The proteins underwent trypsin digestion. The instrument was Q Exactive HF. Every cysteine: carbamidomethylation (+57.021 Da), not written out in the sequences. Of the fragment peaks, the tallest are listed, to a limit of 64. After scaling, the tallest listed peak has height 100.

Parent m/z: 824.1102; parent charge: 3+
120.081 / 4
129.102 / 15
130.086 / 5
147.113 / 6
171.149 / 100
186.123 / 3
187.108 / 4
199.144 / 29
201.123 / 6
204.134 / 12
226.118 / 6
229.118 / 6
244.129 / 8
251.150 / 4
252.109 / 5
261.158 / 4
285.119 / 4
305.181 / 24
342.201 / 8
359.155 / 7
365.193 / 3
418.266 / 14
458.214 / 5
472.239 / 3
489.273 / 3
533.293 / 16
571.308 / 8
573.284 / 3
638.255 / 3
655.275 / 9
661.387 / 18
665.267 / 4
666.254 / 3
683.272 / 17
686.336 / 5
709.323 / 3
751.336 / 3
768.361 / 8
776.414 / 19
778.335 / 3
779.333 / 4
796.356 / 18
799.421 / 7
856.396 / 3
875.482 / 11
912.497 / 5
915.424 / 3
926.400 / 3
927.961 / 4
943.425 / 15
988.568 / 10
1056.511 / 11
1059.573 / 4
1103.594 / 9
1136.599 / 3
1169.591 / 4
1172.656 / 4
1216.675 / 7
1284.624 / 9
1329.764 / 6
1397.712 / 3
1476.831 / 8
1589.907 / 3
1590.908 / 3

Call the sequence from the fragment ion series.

The uncharged mass of the precursor at m/z 824.1102 (3+) is 2469.309 Da.

Take water plus a proton (19.018) as the start and read the y series from the C-terminus:
y1 147.113: +128.095 = K
y2 204.134: +57.021 = G
y3 305.181: +101.047 = T
y4 418.266: +113.085 = L/I
y5 533.293: +115.027 = D
y6 661.387: +128.094 = K
y7 776.414: +115.027 = D
y8 875.482: +99.068 = V
y9 988.568: +113.086 = L/I
y10 1103.594: +115.026 = D
y11 1216.675: +113.081 = L/I
y12 1329.764: +113.089 = L/I
y13 1476.831: +147.067 = F
y14 1589.907: +113.076 = L/I
Gap from the last y ion to MH+: 880.41 = an unread stretch

These singly charged ions give only part of the sequence: [880.41]LFLLDLVDKDLTGK. I and L are not distinguished.

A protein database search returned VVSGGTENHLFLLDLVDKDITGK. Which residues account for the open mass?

The gap of 880.41 is VVSGGTENH, calculated 880.404.
Peptide mass: 2469.312 Da (calculated).

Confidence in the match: 0.99
Peak annotations: 120.08 is F immonium; 129.10 is y1-H2O; 130.09 is y1-NH3; 147.11 is y1; 171.15 is a2; 186.12 is y2-H2O; 187.11 is y2-NH3; 199.14 is b2; 201.12 is y4-NH3^2; 204.13 is y2; 229.12 is int LD; 244.13 is int DK; 251.15 is int HL; 252.11 is int NH; 261.16 is int LF; 305.18 is y3; 342.20 is int LLD; 359.16 is int DKD; 365.19 is int NHL; 418.27 is y4; 472.24 is int DKDI; 489.27 is int FLLD; 533.29 is y5; 661.39 is y6; 776.41 is y7; 875.48 is y8; 912.50 is y16-NH3^2; 988.57 is y9; 1103.59 is y10; 1136.60 is y21^2; 1216.68 is y11; 1329.76 is y12; 1476.83 is y13; 1589.91 is y14; 1590.91 is y14 isotope